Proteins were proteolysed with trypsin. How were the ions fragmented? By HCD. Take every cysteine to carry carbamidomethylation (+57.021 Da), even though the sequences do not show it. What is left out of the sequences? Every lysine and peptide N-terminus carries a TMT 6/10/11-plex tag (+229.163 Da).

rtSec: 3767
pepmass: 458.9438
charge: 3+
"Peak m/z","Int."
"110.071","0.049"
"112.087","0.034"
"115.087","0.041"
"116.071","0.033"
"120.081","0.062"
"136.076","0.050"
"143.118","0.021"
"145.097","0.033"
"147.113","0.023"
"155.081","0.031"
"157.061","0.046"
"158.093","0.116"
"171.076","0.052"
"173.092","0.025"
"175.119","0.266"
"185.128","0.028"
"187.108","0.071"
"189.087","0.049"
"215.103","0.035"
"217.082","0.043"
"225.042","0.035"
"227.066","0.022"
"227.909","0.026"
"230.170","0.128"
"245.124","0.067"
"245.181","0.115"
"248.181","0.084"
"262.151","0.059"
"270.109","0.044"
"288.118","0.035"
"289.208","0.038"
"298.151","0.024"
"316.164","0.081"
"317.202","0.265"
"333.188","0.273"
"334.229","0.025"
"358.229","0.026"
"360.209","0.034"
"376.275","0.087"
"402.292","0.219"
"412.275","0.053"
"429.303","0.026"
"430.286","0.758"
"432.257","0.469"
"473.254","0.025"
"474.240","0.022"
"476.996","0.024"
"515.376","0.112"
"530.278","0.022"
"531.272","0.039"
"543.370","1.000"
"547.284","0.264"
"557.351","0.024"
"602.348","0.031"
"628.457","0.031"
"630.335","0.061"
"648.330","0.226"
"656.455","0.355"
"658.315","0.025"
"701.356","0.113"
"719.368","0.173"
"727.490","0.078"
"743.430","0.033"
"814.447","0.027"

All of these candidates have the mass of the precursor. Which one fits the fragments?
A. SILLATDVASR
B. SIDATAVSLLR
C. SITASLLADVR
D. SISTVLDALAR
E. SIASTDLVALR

SILLATDVASR, listed as A.

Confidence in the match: 0.99
Assigned peaks:
imm R-NH3	112.087
internal AT-CO	145.097
internal AT-H2O	155.081
y1-NH3+	158.093
internal AT	173.092
y1+	175.119
internal LA	185.128
internal DV-CO	187.108
internal TD-CO	189.087
internal DV	215.103
internal TD	217.082
cleaved tag	230.170
y2-NH3+	245.124
y2+	262.151
internal ATD-H2O	270.109
internal ATD	288.118
a1+	289.208
y3-NH3+	316.164
b1+	317.202
y3+	333.188
a2+	402.292
b2-H2O+	412.275
b2+	430.286
y4+	432.257
a3+	515.376
b3+	543.370
y5+	547.284
a4+	628.457
y6+	648.330
b4+	656.455
y7-H2O+	701.356
y7+	719.368
b5+	727.490
y8-H2O+	814.447